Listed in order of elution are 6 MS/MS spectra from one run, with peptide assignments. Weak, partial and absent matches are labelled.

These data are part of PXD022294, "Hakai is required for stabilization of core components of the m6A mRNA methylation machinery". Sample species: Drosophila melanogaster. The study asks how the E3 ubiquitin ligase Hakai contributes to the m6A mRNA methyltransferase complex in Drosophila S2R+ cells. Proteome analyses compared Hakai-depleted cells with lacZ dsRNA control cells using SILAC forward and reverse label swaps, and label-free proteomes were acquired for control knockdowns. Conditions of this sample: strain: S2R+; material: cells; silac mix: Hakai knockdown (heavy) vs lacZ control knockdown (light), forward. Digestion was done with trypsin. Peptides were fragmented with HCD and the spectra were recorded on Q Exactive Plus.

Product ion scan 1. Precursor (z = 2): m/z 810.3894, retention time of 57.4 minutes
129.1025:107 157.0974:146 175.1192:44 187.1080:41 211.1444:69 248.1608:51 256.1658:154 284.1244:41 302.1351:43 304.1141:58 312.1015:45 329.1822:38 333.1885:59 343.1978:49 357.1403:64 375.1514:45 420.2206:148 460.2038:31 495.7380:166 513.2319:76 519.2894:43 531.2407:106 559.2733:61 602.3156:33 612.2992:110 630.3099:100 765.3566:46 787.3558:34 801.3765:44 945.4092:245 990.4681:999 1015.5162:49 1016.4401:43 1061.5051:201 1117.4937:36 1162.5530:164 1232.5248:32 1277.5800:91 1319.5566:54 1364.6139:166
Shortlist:
1) C(+125.05)KLDYHQEEVTK picked at isotope +2 (prob. 0.55)
2) none of these (prob. 0.45)
Assignments: 129.1025 y1-H2O, 248.1608 y2

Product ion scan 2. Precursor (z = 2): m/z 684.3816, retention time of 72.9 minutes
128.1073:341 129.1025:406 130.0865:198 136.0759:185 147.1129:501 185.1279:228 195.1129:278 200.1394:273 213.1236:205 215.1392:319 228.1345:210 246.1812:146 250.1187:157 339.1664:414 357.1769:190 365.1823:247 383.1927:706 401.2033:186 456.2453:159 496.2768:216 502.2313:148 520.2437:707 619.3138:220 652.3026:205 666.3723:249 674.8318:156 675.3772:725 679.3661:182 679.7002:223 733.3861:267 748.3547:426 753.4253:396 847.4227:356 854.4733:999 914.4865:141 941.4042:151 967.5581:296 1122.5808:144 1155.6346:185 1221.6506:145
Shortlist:
1) (+42.01)-LGSTITGHAELVK (prob. 0.80)
2) none of these (prob. 0.20)
Assignments: 128.1073 a1, 129.1025 y1-H2O, 130.0865 y1-NH3, 147.1129 y1, 185.1279 a2, 195.1129 b2-H2O, 213.1236 b2, 215.1392 int(TI), 246.1812 y2, 383.1927 b4-H2O, 401.2033 b4, 496.2768 b5-H2O, 675.3772 precursor-H2O^2, 753.4253 y7, 854.4733 y8, 967.5581 y9, 1122.5808 b11, 1155.6346 y11, 1221.6506 b12

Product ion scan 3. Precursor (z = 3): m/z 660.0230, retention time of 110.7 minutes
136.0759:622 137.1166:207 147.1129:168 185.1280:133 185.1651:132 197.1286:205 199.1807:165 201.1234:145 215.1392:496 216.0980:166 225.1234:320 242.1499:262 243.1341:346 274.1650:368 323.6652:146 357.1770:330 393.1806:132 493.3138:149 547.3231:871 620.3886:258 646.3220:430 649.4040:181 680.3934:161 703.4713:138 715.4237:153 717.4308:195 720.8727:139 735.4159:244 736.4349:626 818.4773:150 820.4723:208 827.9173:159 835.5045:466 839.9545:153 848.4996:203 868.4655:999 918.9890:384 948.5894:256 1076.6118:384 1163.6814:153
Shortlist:
1) (+42.01)-VTGGSLEESQLVSGVAFKK (prob. 0.85)
2) none of these (prob. 0.15)
PTMs: acetylation on the N-terminus; Calculated mass: 1977.0419 Da; Stretches of unproven order: S5-E8, S9-Q10, G14-V15, A16-K18
Assignments: 147.1129 y1, 201.1234 int(SL), 215.1392 a2, 216.0980 int(SQ), 225.1234 b2-H2O, 242.1499 int(QL), 243.1341 b2, 357.1770 b4, 493.3138 y4, 649.4040 y6, 736.4349 y7, 818.4773 y8-NH3, 835.5045 y8, 839.9545 y16^2, 868.4655 y17^2, 918.9890 y18^2, 948.5894 y9, 1163.6814 y11

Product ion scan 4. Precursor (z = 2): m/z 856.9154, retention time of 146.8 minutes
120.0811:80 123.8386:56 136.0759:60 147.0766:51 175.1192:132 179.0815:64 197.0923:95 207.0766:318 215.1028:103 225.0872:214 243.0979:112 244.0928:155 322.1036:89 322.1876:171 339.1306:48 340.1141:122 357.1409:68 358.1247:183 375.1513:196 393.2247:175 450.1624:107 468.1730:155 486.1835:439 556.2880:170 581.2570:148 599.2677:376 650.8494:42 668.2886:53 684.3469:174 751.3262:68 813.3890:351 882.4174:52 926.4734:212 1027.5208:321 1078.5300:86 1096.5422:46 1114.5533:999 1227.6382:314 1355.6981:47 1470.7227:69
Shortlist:
1) (+42.01)-EADQLSTLEQYAFR (prob. 0.65)
2) none of these (prob. 0.35)
Assignments: 120.0811 imm(F), 136.0759 imm(Y), 175.1192 y1, 215.1028 a2, 225.0872 b2-H2O, 243.0979 b2, 244.0928 int(DQ), 322.1876 y2, 340.1141 b3-H2O, 358.1247 b3, 393.2247 y3, 468.1730 b4-H2O, 486.1835 b4, 556.2880 y4, 581.2570 b5-H2O, 599.2677 b5, 668.2886 b6-H2O, 684.3469 y5, 813.3890 y6, 882.4174 b8-H2O, 926.4734 y7, 1027.5208 y8, 1096.5422 y9-H2O, 1114.5533 y9, 1227.6382 y10, 1355.6981 y11, 1470.7227 y12

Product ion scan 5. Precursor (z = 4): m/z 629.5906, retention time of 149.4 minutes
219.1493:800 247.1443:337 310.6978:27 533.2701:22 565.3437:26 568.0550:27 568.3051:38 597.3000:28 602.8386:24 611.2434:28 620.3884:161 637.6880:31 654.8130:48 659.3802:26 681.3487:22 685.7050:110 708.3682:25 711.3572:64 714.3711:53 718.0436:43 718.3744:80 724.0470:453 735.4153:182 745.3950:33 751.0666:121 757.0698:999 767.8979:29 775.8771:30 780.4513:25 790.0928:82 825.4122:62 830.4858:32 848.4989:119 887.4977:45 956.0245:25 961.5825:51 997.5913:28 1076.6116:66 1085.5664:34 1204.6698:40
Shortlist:
1) FVVN(+0.98)GSHDVNKLQDLLDGFIRK (prob. 0.90)
PTMs: deamidation on N4; Calculated mass: 2514.3231 Da; Stretches of unproven order: G5-S6, D8-V9, N10-K11, G18-K22
Assignments: 219.1493 a2, 247.1443 b2, 310.6978 y5^2, 568.0550 y20^4, 568.3051 y20^4+i, 602.8386 y10^2, 620.3884 y5, 637.6880 y16^3, 659.3802 y11^2, 685.7050 y18^3, 711.3572 b13-H2O^2, 724.0470 y19^3, 735.4153 y6, 757.0698 y20^3, 780.4513 y13^2, 790.0928 y21^3, 825.4122 b15-H2O^2, 830.4858 y7-H2O, 848.4989 y7, 887.4977 y15^2, 956.0245 y16^2, 961.5825 y8, 1076.6116 y9, 1085.5664 y19^2, 1204.6698 y10

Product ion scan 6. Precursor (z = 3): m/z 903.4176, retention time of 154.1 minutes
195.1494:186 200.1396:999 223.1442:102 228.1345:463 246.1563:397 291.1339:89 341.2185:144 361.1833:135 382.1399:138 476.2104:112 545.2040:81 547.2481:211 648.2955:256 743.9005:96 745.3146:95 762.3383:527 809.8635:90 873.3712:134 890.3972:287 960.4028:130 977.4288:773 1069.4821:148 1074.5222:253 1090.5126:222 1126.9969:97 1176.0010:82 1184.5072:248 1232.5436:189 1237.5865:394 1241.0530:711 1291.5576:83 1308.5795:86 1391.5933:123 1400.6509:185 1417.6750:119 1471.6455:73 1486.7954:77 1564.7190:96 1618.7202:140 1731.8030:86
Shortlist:
1) NILDDFREAYYW(+31.99)LSQNTADDAR (prob. 0.90)
PTMs: dioxidation on W12; Calculated mass: 2707.2150 Da; Stretches of unproven order: N1-I2, F6-A9, A21-R22
Assignments: 200.1396 a2, 228.1345 b2, 246.1563 y2, 341.2185 b3, 361.1833 y3, 382.1399 int(YW(+31.99)), 476.2104 y4, 545.2040 int(YYW(+31.99)), 547.2481 y5, 648.2955 y6, 745.3146 y7-NH3, 762.3383 y7, 809.8635 b12^2, 873.3712 y8-NH3, 890.3972 y8, 960.4028 y9-NH3, 977.4288 y9, 1069.4821 y17^2, 1074.5222 b9, 1090.5126 y10, 1126.9969 y18^2, 1176.0010 y19-NH3^2, 1184.5072 y19^2, 1232.5436 y20-NH3^2, 1237.5865 b10, 1241.0530 y20^2, 1291.5576 y11-NH3, 1308.5795 y11, 1400.6509 b11, 1471.6455 y12, 1618.7202 b12, 1731.8030 b13